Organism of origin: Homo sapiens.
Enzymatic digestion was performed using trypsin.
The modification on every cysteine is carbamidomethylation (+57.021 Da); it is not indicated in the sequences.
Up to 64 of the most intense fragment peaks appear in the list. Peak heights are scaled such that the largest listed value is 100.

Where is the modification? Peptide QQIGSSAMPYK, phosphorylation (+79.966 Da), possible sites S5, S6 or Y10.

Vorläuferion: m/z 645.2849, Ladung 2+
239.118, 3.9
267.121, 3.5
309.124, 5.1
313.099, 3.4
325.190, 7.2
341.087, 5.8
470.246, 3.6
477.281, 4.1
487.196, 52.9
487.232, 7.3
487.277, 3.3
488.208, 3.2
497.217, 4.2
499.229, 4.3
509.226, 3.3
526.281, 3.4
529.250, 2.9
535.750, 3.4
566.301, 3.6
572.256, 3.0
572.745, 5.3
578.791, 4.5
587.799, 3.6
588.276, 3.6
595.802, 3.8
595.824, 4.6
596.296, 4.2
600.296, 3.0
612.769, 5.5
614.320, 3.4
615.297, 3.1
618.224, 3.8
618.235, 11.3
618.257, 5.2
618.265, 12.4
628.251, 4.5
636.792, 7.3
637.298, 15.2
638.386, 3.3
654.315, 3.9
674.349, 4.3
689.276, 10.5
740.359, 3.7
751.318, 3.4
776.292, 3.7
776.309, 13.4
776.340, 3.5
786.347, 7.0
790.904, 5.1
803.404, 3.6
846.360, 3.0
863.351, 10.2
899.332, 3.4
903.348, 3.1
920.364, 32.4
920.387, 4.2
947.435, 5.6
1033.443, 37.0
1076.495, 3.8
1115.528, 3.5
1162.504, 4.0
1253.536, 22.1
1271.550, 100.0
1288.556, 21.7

Y10 accounts for y3 at 487.196, y4 at 618.235 and y5 at 689.276, which S6 cannot do. Localization to Y10 is in line with y3 at 487.196, y4 at 618.235 and y6 at 776.309; localization to S5 is not. Localized to Y10: QQIGSSAMPY(ph)K.

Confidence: 0.99
Ion assignments:
b2-H2O 239.118
y3 487.196
y10-H2O^2+ 572.256
y10-NH3^2+ 572.745
p-H3PO4^2+ 596.296
y4 618.235
b7-H2O 654.315
y5 689.276
y6 776.309
b8-NH3 786.347
y7 863.351
y8-NH3 903.348
y8 920.364
y9 1033.443